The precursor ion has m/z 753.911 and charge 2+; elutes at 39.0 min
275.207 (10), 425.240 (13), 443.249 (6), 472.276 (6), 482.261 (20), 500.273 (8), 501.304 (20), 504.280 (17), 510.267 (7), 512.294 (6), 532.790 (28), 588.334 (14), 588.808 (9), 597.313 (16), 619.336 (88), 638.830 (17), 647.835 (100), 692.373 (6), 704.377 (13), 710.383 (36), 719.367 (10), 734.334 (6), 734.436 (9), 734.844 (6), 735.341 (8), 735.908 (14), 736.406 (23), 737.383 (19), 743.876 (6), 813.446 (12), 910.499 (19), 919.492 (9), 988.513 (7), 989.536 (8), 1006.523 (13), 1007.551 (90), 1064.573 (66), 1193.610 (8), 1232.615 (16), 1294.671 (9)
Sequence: VLTQ[Deamidated]GPPPGASPEKK (prob. 0.99)
PTMs: deamidation on Q4 | Chemical formula: C67H111N17O22
Fragment assignments: 275.207 = y2, 425.240 = b4-H2O, 443.249 = b4, 472.276 = a5, 482.261 = b5-H2O, 500.273 = b5, 501.304 = y4, 504.280 = y10²⁺, 532.790 = y11²⁺, 588.334 = y5, 638.830 = y13-H2O²⁺, 647.835 = y13²⁺, 704.377 = y14²⁺, 813.446 = y8, 910.499 = y9, 919.492 = b10, 988.513 = b11-H2O, 989.536 = y10-H2O, 1006.523 = b11, 1007.551 = y10, 1064.573 = y11, 1193.610 = y12, 1232.615 = b13, 1294.671 = y13

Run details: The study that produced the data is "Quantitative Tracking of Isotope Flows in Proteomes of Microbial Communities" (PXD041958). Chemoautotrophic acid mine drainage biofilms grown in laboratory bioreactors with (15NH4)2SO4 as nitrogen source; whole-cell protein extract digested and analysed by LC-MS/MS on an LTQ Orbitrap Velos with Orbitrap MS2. Sample conditions: organism: acid mine drainage microbial community; material: biofilm; time: time point 0; setting: laboratory bioreactor, 40 °C, aerobic. Digestion protease: trypsin. The fragmentation method was CID, and the measurements were made on LTQ Orbitrap Velos.